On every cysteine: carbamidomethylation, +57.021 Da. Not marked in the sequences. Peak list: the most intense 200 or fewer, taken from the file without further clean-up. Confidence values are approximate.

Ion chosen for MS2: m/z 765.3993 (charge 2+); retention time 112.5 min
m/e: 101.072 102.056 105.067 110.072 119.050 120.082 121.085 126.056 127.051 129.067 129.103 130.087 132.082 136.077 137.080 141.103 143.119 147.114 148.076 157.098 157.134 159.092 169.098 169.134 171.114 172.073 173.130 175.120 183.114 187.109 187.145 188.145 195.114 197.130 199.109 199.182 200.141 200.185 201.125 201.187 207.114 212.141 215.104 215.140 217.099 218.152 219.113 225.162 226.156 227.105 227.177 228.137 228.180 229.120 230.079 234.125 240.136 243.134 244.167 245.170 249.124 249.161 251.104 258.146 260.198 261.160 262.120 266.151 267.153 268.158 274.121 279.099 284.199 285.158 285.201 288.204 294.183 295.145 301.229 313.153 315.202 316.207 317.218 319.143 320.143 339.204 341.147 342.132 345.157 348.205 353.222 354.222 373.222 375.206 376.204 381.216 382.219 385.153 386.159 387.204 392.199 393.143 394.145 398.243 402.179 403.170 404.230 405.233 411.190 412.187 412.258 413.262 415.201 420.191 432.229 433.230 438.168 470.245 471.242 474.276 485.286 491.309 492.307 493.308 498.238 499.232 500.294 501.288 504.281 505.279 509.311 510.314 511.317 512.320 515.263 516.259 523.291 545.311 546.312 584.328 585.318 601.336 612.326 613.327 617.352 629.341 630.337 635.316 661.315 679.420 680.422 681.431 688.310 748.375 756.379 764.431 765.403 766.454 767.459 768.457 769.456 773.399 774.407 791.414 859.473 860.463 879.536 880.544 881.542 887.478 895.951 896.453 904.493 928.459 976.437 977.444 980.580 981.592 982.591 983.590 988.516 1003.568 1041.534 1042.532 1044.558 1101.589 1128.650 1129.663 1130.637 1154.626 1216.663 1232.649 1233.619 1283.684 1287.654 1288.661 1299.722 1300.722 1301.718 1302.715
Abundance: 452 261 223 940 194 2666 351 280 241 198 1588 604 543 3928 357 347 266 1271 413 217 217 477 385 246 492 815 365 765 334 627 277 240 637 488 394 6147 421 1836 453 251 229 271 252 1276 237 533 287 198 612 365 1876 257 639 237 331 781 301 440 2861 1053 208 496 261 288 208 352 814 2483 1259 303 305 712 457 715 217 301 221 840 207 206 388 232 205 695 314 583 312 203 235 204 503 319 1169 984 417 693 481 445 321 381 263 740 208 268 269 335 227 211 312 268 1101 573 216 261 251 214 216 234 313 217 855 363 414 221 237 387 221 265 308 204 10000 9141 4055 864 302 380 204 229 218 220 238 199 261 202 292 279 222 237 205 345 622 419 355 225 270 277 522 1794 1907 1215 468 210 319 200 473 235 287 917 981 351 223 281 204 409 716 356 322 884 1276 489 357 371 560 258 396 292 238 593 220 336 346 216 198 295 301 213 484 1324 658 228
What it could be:
  EIADLENQLSELR (90%)
PTMs: none; Formula: C64H108N18O25; Mass error: +7.0 ppm; Share of listed intensity explained: 6%; Backbone bonds with an ion: 9 of 12; Protein: Centrosomin N-terminal motif 1 domain-containing protein (CAALFM_C407080CA, A0A1D8PMR4); Protein positions: 618-630; Measured neutral mass: 1528.784 Da; Stretches of unproven order: E1-I2, A3-D4, S10-E11
Peaks accounted for: a2 215.14 | y6++ 373.22 | y1 175.12 | prec++ 765.40 | y7 859.47 | imm(Q) 101.07 | b2 243.13 | y8 988.52 | b4-H2O 411.19 | y4 504.28 | y2 288.20 | y11 1287.65 | y5 617.35 | y9 1101.59 | prec-H2O++ 756.38 | a1 102.06 | y11-H2O++ 635.32 | y11 iso1 1288.66

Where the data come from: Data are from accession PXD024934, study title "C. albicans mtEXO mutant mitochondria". Organism(s): Candida albicans. Sample conditions: material: isolated mitochondria; extract: FASP trypsin digest. The enzyme used for digestion was trypsin. Which instrument and fragmentation? LTQ Orbitrap Elite and HCD.